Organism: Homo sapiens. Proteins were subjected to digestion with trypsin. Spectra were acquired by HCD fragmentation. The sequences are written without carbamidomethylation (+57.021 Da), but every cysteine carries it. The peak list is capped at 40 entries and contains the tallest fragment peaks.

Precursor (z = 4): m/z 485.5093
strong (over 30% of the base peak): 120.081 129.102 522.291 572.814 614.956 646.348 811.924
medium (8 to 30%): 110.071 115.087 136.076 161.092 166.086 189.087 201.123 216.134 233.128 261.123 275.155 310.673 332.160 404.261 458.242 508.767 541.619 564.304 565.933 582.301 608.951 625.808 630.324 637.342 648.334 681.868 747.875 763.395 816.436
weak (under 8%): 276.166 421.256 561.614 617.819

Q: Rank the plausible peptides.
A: TSKPYAFTARPWETRK
Chance of being right: 99%
Alternative assignments: none

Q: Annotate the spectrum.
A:
572.81: y9 2+
120.08: immonium F
646.35: y10 2+
129.10: y1-H2O
811.92: y13 2+
522.29: y8 2+
681.87: y11 2+
648.33: b6
541.62: y13 3+
404.26: y3
136.08: immonium Y
233.13: internal PY-CO
161.09: a2
564.30: y9-NH3 2+
216.13: internal SK
763.40: y12 2+
816.44: y6
637.34: y10-H2O 2+
630.32: b6-H2O
261.12: internal PY
332.16: internal PYA
189.09: b2

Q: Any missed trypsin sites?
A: 1 in total, after R15.

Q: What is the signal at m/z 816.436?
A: What appears at m/z 816.436 is y6, namely the last 6 residues (PWETRK), charge 1+.

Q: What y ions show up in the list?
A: y3, y6, y8, y9, y10, y11, y12 and y13.

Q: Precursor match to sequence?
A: Using the theoretical m/z of 485.5101, one obtains an error of -1.6 ppm.